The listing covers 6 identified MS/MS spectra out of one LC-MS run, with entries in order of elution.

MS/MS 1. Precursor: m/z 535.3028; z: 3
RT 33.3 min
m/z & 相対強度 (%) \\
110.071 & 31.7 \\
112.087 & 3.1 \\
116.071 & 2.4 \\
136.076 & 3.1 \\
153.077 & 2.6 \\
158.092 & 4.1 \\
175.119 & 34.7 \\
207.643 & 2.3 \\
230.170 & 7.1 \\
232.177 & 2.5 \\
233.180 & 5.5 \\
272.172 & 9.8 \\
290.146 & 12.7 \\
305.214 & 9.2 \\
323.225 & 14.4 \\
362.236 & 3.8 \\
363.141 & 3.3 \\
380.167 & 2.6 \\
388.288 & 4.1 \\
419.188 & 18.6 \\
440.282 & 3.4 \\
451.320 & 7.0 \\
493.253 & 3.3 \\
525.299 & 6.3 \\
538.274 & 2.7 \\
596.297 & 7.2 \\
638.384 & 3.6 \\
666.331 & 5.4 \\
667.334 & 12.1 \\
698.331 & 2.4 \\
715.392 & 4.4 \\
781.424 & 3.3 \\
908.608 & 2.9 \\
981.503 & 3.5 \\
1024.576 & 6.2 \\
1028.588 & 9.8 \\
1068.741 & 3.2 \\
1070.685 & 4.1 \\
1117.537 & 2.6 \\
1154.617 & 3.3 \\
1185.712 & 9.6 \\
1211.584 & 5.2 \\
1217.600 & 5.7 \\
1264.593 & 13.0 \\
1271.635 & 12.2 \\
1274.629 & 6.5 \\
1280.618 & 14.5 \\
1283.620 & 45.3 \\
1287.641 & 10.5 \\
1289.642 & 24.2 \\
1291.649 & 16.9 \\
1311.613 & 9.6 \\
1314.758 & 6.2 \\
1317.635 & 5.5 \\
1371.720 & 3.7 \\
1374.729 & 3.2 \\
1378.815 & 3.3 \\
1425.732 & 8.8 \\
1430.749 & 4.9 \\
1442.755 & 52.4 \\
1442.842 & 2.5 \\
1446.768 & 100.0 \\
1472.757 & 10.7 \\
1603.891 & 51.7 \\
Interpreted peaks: 175.119 -> y(1), 290.146 -> y(2), 419.188 -> y(3), 362.236 -> b(1), 525.299 -> b(2), 638.384 -> b(3), 1070.685 -> b(4), 1185.712 -> b(5), 1314.758 -> b(6), 715.392 -> b(7)²⁺, 158.092 -> y(1)-NH3, 1603.891 -> precursor, 112.087 -> R-NH3 immonium, 136.076 -> Y immonium, 305.214 -> tag ion
Best candidate: [TMTpro]-GYLK[TMTpro]DEDR - almost certain
Precursor mass error: +0.2 ppm
Explained intensity: 25%

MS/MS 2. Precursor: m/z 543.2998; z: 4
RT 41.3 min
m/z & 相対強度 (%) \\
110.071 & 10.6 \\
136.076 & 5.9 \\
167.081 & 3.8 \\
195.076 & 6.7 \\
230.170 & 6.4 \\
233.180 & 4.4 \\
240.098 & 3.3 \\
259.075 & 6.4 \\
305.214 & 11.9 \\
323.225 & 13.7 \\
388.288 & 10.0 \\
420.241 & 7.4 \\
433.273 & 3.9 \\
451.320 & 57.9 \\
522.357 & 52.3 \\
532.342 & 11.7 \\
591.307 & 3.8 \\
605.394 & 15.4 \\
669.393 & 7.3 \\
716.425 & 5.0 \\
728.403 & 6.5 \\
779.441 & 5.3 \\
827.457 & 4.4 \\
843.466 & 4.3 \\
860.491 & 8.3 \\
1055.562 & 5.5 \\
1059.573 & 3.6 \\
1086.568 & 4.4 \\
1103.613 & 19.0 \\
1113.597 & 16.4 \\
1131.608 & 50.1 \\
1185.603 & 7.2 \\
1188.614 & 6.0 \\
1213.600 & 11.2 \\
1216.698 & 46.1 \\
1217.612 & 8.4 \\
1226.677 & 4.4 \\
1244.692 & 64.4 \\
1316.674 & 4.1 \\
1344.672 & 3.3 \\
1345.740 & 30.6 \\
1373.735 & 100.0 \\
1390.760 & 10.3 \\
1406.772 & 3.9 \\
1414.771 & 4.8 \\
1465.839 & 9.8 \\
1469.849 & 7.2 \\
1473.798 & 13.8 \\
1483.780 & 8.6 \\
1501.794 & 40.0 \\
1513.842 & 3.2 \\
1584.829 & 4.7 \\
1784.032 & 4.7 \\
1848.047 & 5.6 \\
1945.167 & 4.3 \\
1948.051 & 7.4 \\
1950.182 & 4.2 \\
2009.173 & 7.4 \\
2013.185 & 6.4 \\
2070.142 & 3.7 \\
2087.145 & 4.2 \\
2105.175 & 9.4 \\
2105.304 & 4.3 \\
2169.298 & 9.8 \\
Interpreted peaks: 451.320 -> y(1), 522.357 -> y(2), 669.393 -> y(3), 420.241 -> b(1), 591.307 -> b(3), 860.491 -> b(5), 1131.608 -> b(8), 1244.692 -> b(9), 1373.735 -> b(10), 1501.794 -> b(11), 605.394 -> y(3)-CH4SO, 779.441 -> y(4)-H2O, 843.466 -> b(5)-NH3, 1113.597 -> b(8)-H2O, 1226.677 -> b(9)-H2O, 1483.780 -> b(11)-H2O, 1584.829 -> b(12)-CH4SO, 1103.613 -> a(8), 1216.698 -> a(9), 1345.740 -> a(10), 1473.798 -> a(11), 305.214 -> tag ion
Best candidate: [TMTpro]-DNGIRPSSLEQM[Oxidation]AK[TMTpro] - almost certain
Precursor mass error: -0.4 ppm
Explained intensity: 68%

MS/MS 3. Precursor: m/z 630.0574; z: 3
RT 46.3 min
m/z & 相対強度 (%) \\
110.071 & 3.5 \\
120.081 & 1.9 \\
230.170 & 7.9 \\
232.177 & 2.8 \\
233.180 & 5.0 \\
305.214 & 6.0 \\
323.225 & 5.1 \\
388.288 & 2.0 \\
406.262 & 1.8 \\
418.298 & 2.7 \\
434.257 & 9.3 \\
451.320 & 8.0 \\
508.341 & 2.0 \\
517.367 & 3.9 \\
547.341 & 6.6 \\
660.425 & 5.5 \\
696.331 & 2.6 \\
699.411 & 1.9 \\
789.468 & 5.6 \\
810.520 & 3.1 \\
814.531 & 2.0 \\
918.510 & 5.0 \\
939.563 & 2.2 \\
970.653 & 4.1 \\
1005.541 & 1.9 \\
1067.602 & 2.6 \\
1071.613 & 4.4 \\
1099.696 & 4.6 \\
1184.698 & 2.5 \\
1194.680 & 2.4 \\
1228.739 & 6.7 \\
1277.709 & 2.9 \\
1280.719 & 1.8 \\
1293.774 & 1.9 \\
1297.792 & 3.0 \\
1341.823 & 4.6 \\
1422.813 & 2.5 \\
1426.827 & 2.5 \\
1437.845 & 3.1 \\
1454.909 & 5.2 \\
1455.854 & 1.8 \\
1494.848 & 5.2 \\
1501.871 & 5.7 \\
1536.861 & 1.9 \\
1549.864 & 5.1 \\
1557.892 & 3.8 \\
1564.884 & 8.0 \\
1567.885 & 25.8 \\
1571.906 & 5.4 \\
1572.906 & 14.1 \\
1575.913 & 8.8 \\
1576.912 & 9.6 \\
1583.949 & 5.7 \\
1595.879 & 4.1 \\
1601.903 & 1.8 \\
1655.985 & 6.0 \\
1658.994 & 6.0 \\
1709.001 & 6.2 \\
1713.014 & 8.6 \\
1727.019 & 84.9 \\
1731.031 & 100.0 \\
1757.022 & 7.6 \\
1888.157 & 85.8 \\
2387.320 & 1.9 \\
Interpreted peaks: 451.320 -> y(1), 970.653 -> y(3), 1099.696 -> y(4), 1228.739 -> y(5), 1341.823 -> y(6), 1454.909 -> y(7), 434.257 -> b(1), 547.341 -> b(2), 660.425 -> b(3), 789.468 -> b(4), 918.510 -> b(5), 1005.541 -> b(6), 1437.845 -> b(7), 406.262 -> a(1), 1888.157 -> precursor, 305.214 -> tag ion
Best candidate: [TMTpro]-ELIEESK[TMTpro]K[TMTpro] - highly likely
Precursor mass error: +0.3 ppm
Explained intensity: 29%

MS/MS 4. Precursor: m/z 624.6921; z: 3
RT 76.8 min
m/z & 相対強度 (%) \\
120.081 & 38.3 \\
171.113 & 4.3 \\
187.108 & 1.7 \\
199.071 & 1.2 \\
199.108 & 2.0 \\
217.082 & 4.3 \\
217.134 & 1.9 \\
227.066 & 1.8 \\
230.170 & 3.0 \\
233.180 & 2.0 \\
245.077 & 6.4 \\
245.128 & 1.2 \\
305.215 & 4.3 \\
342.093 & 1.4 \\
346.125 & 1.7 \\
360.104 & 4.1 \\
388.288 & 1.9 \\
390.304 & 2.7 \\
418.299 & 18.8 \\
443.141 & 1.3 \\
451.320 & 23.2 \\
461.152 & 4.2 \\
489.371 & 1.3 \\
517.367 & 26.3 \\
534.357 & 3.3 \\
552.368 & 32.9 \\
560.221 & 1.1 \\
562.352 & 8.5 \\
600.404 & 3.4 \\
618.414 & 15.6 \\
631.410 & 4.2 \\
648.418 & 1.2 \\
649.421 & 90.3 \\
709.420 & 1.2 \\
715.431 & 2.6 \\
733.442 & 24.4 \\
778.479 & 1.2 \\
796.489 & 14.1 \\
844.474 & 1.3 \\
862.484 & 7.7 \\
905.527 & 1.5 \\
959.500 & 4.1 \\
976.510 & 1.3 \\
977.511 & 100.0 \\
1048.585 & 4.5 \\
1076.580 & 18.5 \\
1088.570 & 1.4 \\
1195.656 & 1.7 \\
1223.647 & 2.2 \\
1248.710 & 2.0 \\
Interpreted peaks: 451.320 -> y(1), 552.368 -> y(2), 649.421 -> y(3), 796.489 -> y(4), 418.299 -> b(1), 517.367 -> b(2), 618.414 -> b(3), 733.442 -> b(4), 862.484 -> b(5), 977.511 -> b(6), 1076.580 -> b(7), 1223.647 -> b(8), 534.357 -> y(2)-H2O, 631.410 -> y(3)-H2O, 778.479 -> y(4)-H2O, 600.404 -> b(3)-H2O, 715.431 -> b(4)-H2O, 844.474 -> b(5)-H2O, 959.500 -> b(6)-H2O, 390.304 -> a(1), 489.371 -> a(2), 1048.585 -> a(7), 1195.656 -> a(8), 171.113 -> internal PT-CO, 199.071 -> internal TD-H2O, 199.108 -> internal PT, 217.082 -> internal TD, 217.134 -> internal FP-CO, 227.066 -> internal DE-H2O, 245.077 -> internal DE, 245.128 -> internal FP, 342.093 -> internal DED-H2O, 346.125 -> internal TDE, 360.104 -> internal DED, 461.152 -> internal TDED, 120.081 -> F immonium, 305.215 -> tag ion
Best candidate: [TMTpro]-LVTDEDVFPTK[TMTpro] - almost certain
Precursor mass error: +0.4 ppm
Explained intensity: 94%

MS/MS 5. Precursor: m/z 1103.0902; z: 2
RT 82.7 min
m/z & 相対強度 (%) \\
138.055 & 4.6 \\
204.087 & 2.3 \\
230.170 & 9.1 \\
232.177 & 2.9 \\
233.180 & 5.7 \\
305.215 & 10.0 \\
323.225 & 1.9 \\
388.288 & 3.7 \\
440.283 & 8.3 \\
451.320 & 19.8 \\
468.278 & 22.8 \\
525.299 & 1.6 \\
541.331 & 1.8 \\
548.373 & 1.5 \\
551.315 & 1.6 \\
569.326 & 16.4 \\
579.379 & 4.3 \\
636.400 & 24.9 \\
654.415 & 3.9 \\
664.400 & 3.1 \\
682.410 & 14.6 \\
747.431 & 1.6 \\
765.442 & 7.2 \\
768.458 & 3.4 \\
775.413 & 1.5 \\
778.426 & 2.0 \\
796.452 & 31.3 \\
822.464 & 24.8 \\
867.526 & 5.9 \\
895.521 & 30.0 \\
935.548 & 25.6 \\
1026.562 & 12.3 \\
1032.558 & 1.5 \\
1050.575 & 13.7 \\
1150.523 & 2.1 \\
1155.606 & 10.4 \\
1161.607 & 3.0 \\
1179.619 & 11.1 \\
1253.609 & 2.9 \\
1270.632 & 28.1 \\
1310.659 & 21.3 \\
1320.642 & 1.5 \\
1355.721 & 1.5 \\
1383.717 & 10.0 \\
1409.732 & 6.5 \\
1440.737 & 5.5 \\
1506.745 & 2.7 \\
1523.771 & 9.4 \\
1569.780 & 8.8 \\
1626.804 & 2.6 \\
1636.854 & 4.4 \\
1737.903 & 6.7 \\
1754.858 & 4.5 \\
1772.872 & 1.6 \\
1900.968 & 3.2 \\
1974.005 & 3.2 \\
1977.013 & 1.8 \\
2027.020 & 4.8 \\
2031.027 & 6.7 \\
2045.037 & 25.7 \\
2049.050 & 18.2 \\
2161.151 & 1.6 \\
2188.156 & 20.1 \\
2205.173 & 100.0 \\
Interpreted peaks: 451.320 -> y(1), 579.379 -> y(2), 636.400 -> y(3), 765.442 -> y(4), 822.464 -> y(5), 935.548 -> y(6), 1050.575 -> y(7), 1179.619 -> y(8), 1310.659 -> y(9), 1409.732 -> y(10), 1523.771 -> y(11), 1636.854 -> y(12), 1737.903 -> y(13), 468.278 -> b(1), 569.326 -> b(2), 682.410 -> b(3), 796.452 -> b(4), 895.521 -> b(5), 1026.562 -> b(6), 1155.606 -> b(7), 1270.632 -> b(8), 1383.717 -> b(9), 1440.737 -> b(10), 1569.780 -> b(11), 1626.804 -> b(12), 1754.858 -> b(13), 747.431 -> y(4)-H2O, 1032.558 -> y(7)-H2O, 1161.607 -> y(8)-H2O, 1506.745 -> y(11)-NH3, 551.315 -> b(2)-H2O, 664.400 -> b(3)-H2O, 1253.609 -> b(8)-NH3, 440.283 -> a(1), 541.331 -> a(2), 654.415 -> a(3), 768.458 -> a(4), 867.526 -> a(5), 1355.721 -> a(9), 2205.173 -> precursor, 305.215 -> tag ion
Best candidate: [TMTpro]-YTLNVMEDLGEGQK[TMTpro] - almost certain
Precursor mass error: +0.6 ppm
Explained intensity: 81%

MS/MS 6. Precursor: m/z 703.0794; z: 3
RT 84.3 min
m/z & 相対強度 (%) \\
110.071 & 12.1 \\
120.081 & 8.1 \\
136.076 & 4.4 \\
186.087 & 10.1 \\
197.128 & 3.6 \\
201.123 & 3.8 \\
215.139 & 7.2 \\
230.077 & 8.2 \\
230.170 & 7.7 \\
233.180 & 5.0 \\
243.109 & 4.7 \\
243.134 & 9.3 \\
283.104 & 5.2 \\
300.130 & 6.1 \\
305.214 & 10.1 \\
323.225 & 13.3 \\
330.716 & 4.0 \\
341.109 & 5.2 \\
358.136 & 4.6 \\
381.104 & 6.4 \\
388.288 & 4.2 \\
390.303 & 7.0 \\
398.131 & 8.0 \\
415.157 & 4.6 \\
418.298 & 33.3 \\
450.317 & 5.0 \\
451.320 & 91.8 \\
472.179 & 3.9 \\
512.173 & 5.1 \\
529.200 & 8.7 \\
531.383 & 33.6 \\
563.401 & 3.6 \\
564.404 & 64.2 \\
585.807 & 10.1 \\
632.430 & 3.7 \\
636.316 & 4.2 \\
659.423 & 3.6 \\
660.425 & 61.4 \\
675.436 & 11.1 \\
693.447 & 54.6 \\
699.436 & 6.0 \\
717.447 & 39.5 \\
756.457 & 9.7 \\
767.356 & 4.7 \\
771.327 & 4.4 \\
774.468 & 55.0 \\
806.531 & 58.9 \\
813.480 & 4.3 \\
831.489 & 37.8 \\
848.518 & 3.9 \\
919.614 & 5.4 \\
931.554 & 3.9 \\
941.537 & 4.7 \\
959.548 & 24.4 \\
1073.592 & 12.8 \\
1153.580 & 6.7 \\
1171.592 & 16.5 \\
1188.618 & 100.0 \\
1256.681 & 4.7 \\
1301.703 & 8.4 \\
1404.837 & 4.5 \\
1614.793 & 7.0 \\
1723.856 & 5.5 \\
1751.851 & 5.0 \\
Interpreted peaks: 451.320 -> y(1), 564.404 -> y(2), 693.447 -> y(3), 806.531 -> y(4), 919.614 -> y(5), 418.298 -> b(1), 531.383 -> b(2), 660.425 -> b(3), 717.447 -> b(4), 774.468 -> b(5), 831.489 -> b(6), 959.548 -> b(7), 1073.592 -> b(8), 1188.618 -> b(9), 1301.703 -> b(10), 675.436 -> y(3)-H2O, 699.436 -> b(4)-H2O, 756.457 -> b(5)-H2O, 813.480 -> b(6)-H2O, 941.537 -> b(7)-H2O, 1171.592 -> b(9)-NH3, 390.303 -> a(1), 632.430 -> a(3), 931.554 -> a(7), 186.087 -> internal GQ, 215.139 -> internal LE-CO, 230.077 -> internal ND, 243.109 -> internal QN, 243.134 -> internal LE, 300.130 -> internal GQN, 358.136 -> internal QND, 415.157 -> internal GQND, 305.214 -> tag ion
Best candidate: [TMTpro]-ILEGGGQNDILEIK[TMTpro] - almost certain
Precursor mass error: -0.9 ppm
Explained intensity: 82%

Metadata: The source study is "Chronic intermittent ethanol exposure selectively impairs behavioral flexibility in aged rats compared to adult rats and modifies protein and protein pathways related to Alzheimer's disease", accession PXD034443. The biological material was derived from Rattus norvegicus. Experimental condition: material: hippocampus; time: aged (70 weeks old at start); tmt mix: ethanol gavage and water gavage rats; fraction: 1. The proteins underwent trypsin digestion. The mass spectrometer was Q Exactive HF.